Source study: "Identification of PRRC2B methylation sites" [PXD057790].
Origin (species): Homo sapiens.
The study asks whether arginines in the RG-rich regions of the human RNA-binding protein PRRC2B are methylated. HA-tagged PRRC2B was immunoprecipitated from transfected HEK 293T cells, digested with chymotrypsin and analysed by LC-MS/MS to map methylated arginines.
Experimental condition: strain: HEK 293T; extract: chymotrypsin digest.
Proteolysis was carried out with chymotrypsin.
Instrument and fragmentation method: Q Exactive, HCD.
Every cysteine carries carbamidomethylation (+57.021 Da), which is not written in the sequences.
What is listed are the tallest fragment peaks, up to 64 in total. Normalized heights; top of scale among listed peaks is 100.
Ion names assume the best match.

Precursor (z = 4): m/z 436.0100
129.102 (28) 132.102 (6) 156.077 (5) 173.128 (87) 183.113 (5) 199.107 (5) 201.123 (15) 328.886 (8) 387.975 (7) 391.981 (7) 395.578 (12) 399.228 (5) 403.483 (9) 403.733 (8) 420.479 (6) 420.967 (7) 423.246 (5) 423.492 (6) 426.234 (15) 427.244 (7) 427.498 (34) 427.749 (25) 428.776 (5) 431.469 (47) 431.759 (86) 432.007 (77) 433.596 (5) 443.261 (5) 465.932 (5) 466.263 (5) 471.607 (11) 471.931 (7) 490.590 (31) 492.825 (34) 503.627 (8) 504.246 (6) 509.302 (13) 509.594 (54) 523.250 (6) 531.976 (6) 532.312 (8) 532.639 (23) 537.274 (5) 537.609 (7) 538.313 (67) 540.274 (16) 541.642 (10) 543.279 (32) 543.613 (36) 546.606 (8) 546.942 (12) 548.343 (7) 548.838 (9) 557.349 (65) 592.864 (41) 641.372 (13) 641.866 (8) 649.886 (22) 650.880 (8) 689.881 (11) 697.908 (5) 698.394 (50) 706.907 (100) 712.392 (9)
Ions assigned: {"y1 +L": 132.102, "y7++": 428.776, "y8++ +K": 492.825, "y8+++": 328.886, "y9++ +E": 557.349, "y10++ +A": 592.864, "y10+++": 395.578, "y11++ +N": 649.886, "y11+++": 433.596, "y12++ +N": 706.907, "y12+++": 471.607, "y13+++ +I": 509.302, "y14+++ +S": 538.313, "b4": 443.261, "y9-H2O++": 548.343, "y9-NH3++": 548.838, "y11-NH3++": 641.372, "y12-H2O++": 697.908, "y12-NH3++": 698.394, "b2-NH3": 199.107, "b4-NH3": 426.234, "b5-NH3": 540.274, "int(SI-CO)": 173.128, "int(SI-H2O)": 183.113, "int(SI)": 201.123}
Putative peptide: KSINNAEKRGKRQVL
Assignment confidence: confident
Mods: none | Molecular formula: C73H133N27O22 | Matched intensity: 48% | Bond coverage: 9 of 14 | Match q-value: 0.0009